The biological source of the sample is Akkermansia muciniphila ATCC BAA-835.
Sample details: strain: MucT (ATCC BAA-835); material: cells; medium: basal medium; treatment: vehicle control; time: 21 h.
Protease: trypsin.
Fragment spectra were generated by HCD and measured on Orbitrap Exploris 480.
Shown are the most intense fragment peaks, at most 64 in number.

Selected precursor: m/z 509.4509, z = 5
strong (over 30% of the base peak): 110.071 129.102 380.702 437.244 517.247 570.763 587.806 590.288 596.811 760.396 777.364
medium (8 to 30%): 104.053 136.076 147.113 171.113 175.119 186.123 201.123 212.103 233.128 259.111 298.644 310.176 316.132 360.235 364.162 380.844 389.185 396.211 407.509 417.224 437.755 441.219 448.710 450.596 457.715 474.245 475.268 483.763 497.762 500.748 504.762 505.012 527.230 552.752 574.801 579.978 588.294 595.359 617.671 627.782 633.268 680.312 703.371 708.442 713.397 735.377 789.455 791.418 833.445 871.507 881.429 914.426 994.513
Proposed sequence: MKNQEIHLPTPNPEHPYGGGNGR
Estimated probability: 90%
Mods: none; Theoretical neutral mass: 2542.2135 Da; Intensity explained: 49%; Backbone bonds with an ion: 10 of 22; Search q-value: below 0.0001; Protein match: Uncharacterized protein (Amuc_1219, B2URF9); Protein's organism: Akkermansia muciniphila; Observed mass: 2542.218 Da; Order taken from the database: M1-H7, P9-T10, P13-E14, G18-G22
Annotated peaks:
104.053: M immonium
110.071: H immonium
136.076: Y immonium
175.119: y1
212.103: int(PN)
364.162: int(PEH)
380.844: y11^3
389.185: y8^2
441.219: b7^2
457.715: y9^2
497.762: b8^2
517.247: y6
570.763: y11^2
587.806: b10-18^2
588.294: b10-17^2
596.811: b10^2
627.782: y12^2
680.312: y7
777.364: y8
881.429: b7
914.426: y9
994.513: b8